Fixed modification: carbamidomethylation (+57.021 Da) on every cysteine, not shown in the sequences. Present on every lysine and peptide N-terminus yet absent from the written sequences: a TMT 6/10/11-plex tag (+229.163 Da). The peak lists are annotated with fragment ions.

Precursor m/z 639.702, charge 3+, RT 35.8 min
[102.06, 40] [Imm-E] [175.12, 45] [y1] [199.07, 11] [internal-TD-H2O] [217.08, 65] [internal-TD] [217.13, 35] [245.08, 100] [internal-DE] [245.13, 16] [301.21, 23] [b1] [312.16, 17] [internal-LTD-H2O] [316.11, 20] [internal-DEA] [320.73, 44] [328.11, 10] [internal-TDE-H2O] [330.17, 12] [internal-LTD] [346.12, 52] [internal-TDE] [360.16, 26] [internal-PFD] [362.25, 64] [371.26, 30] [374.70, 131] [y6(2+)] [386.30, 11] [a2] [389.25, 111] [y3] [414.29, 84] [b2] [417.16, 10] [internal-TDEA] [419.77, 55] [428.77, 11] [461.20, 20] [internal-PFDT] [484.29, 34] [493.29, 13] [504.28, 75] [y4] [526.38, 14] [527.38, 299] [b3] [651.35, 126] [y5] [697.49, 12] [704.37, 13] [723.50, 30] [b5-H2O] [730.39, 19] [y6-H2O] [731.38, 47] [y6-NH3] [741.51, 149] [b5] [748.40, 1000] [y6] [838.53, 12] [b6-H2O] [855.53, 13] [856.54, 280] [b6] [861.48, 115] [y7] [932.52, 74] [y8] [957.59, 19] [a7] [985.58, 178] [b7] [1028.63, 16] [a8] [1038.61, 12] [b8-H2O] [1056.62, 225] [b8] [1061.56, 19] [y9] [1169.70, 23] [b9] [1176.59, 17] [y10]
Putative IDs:
- AILLTDEALPFDTLR, 99%
Modifications: only the fixed ones; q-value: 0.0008; From protein: Flagellar associated protein (CHLRE_12g487700v5, A0A2K3D2B3); Measured neutral mass: 1916.084 Da; Residues whose order the peaks leave open: L4-T5, T13-L14

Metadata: The sample analysed here came from Chlamydomonas reinhardtii. The sample: material: extracellular vesicles from culture medium. enzyme=trypsin. Instrument = Orbitrap Fusion; fragmentation = HCD.